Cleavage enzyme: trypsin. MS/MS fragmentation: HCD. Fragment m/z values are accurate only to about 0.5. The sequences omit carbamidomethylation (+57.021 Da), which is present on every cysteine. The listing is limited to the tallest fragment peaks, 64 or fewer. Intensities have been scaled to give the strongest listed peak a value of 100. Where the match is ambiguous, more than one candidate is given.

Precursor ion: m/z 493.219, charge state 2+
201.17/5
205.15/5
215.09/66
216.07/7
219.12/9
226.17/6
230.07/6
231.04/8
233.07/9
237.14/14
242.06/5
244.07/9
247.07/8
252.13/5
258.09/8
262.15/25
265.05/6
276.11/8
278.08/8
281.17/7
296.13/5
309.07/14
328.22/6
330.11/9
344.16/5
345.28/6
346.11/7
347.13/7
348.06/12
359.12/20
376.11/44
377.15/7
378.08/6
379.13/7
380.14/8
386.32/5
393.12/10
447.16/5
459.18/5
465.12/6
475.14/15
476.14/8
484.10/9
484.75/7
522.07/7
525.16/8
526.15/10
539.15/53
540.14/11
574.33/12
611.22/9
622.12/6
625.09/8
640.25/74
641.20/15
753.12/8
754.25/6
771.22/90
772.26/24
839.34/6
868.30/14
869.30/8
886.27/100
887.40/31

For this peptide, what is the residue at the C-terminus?
Lysine, written K.

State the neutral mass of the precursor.
Mass (neutral) 984.423 Da, computed as (m/z − 1.00728) × 2.

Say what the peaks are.
262.15 y2 +DK; 376.11 y3 +N; 539.15 y4 +Y; 640.25 y5 +T; 771.22 y6 +M; 886.27 y7 +D; 215.09 b2 +VD; 346.11 b3 +M; 447.16 b4 +T; 839.34 b7 +YND; 244.07 y2-18; 359.12 y3-17; 522.07 y4-17; 622.12 y5-18; 868.30 y7-18; 328.22 b3-18; 484.10 p-18^2+; 377.15 y3 13C; 540.14 y4 13C; 641.20 y5 13C; 772.26 y6 13C; 887.40 y7 13C

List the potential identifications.
#1 VDMTYNDK [confident]